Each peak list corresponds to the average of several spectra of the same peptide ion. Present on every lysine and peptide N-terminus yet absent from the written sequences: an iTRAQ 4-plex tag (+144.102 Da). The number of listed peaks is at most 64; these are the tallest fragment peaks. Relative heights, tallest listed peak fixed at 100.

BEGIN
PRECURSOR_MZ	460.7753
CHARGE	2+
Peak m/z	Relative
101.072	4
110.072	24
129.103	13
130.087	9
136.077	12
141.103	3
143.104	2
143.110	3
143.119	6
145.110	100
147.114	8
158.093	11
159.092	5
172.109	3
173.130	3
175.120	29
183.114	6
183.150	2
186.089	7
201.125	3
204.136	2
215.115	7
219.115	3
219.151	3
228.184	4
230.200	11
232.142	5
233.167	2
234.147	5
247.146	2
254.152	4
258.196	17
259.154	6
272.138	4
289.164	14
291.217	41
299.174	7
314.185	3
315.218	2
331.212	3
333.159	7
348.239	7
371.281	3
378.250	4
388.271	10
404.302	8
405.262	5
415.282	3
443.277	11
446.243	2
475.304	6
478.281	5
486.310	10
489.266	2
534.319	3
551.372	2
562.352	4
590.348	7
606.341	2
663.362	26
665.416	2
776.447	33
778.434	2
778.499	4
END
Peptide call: LGQFVGR
Confidence: 99%
Calculated monoisotopic mass: 919.5361 Da
Matched intensity: 45%
Cleavages seen: 6 of 6
Fragment annotation:
immonium Q	101.07
intact tag	145.11
y1-NH3+	158.09
y1+	175.12
y2-NH3+	215.12
a1+	230.20
y2+	232.14
b1+	258.20
y3-NH3+	314.19
b2+	315.22
y3+	331.21
GQF internal	333.16
a3+	415.28
b3+	443.28
y4+	478.28
a4+	562.35
b4+	590.35
y5+	606.34
y6+	663.36

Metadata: Biological source: Plasmodium falciparum. The data were collected using HCD fragmentation.